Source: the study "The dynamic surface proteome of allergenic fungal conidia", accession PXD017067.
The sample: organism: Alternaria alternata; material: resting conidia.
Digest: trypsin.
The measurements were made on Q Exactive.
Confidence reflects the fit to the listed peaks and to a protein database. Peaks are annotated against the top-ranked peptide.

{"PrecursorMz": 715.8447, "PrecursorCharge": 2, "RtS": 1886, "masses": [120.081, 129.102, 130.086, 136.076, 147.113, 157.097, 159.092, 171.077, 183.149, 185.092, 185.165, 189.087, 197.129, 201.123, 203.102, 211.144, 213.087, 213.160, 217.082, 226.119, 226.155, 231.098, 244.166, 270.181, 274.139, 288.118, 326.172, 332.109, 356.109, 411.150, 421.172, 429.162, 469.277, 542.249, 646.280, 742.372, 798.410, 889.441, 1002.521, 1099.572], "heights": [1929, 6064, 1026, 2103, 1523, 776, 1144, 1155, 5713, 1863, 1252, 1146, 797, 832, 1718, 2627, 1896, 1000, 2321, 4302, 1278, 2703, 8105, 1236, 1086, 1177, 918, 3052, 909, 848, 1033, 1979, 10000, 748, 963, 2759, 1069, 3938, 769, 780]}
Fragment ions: 147.113 [y1 +K], 244.166 [y2 +P], 469.277 [y4 +PQ], 742.372 [y7 +GTD], 889.441 [y8 +F], 1002.521 [y9 +I], 1099.572 [y10 +P], 217.082 [b2 +TD], 332.109 [b3 +D], 429.162 [b4 +P], 542.249 [b5 +I], 129.102 [y1-H2O], 130.086 [y1-NH3], 226.155 [y2-H2O], 411.150 [b4-H2O], 189.087 [a2], 183.149 [PI-CO internal], 185.092 [DP-CO internal], 211.144 [PI internal], 213.087 [DP internal], 226.119 [PQ internal], 326.172 [DPI internal], 421.172 [FGTD internal], 120.081 [Imm-F]
Top hit: TDDPIFGTDPQPK, probability 0.99
Modifications: none | Chemical formula: C63H95N15O23 | Calculated monoisotopic mass: 1429.6725 Da | Matched intensity: 77% | Bond coverage: 8 of 12 | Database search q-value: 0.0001 | Source protein: Extracellular metalloprotease (CC77DRAFT_1040447, A0A177DM86) | Measured neutral mass: 1429.675 Da | Specificity: one end was not made by the enzyme | Residues the ladder does not order: T1-D2, G7-D9, P10-Q11